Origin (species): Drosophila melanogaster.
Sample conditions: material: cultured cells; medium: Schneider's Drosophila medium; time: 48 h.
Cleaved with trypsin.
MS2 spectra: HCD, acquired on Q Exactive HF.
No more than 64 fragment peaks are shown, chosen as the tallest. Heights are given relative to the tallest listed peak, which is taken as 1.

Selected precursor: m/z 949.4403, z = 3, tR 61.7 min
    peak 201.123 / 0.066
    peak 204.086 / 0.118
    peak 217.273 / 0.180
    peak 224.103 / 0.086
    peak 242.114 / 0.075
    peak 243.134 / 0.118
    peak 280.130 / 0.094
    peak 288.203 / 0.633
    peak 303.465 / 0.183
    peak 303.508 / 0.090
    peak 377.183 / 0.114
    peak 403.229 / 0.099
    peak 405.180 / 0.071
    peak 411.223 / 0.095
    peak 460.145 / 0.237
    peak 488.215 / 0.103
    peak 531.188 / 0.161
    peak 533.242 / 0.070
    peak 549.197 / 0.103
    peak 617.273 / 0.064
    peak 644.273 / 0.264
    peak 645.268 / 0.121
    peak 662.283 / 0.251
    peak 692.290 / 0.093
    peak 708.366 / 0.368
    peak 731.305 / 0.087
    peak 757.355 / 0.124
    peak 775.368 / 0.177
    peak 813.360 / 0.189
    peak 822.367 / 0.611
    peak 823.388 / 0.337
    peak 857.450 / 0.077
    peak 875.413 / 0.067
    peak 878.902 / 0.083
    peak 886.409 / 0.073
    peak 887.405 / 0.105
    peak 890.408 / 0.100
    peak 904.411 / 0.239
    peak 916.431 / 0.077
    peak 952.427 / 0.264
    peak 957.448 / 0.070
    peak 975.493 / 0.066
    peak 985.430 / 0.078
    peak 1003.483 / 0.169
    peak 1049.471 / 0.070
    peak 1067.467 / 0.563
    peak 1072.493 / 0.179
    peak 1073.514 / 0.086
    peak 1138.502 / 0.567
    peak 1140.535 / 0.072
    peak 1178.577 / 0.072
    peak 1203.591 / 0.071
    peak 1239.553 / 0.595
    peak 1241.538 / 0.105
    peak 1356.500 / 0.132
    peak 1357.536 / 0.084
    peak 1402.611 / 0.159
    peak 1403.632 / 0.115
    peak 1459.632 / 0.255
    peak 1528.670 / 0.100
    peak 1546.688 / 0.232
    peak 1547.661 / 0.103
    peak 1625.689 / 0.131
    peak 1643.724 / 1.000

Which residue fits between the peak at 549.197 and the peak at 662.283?
Here the gap is 113.086, a match for leucine or isoleucine (L/I) with its residue mass of 113.084.

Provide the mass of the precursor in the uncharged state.
2845.299 Da, which is the difference m/z − 1.00728 multiplied by 3.

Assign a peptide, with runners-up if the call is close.
ESNM[+15.9949]AILEVSLPSGYTADEDSFADIR
P(correct): 99%

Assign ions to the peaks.
ion	m/z
int(SL)	201.123
int(PSG-H2O)	224.103
int(PSG)	242.114
int(LE)	243.134
y2	288.203
y3	403.229
int(PSGY)	405.180
b4-H2O	460.145
b5-H2O	531.188
b5	549.197
b6-H2O	644.273
b6	662.283
y6	708.366
b7-H2O	757.355
b7	775.368
y15-H2O^2	813.360
y15^2	822.367
y7	823.388
y16^2	878.902
b8-H2O	886.409
b8	904.411
y8	952.427
b9	1003.483
y9	1067.467
b10-H2O	1072.493
y10	1138.502
b11	1203.591
y11	1239.553
y12	1402.611
y13	1459.632
y14-H2O	1528.670
y14	1546.688
y15-H2O	1625.689
y15	1643.724

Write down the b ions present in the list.
b5, b6, b7, b8, b9 and b11.

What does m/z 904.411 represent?
Identity of m/z 904.411: b8 - the first 8 residues (ESNMAILE), charge 1+.

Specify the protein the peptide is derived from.
TEP1-F (Tep4, M9PDR0), residues 1388 to 1413 (other genes whose proteins hold it: 1).